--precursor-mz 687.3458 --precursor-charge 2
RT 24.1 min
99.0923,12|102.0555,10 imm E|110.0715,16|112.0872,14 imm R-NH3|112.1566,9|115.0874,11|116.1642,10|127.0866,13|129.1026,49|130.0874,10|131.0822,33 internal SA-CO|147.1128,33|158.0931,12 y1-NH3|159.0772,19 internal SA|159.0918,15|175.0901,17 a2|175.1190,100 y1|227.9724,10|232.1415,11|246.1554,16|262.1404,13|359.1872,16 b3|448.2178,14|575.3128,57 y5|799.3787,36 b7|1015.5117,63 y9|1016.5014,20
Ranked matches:
#1 AMRPVEDESAIR (prob. 0.90)
Mods: none | Elemental formula: C56H96N18O20S | Intensity explained: 59% | Backbone bonds with an ion: 3 of 11 | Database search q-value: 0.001 | Organism: Paracoccus denitrificans | Order not fixed by the main ion series: A1-R3, P4-D7, E8-I11

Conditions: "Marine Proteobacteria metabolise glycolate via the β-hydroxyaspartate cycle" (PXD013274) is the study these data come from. The material is from Paracoccus denitrificans PD1222. Experimental condition: strain: PD1222; material: cells; time: mid-exponential phase; extract: SDS lysate, tryptic peptides (SP3). The proteins were cleaved with trypsin. For these measurements the instrument was Q Exactive.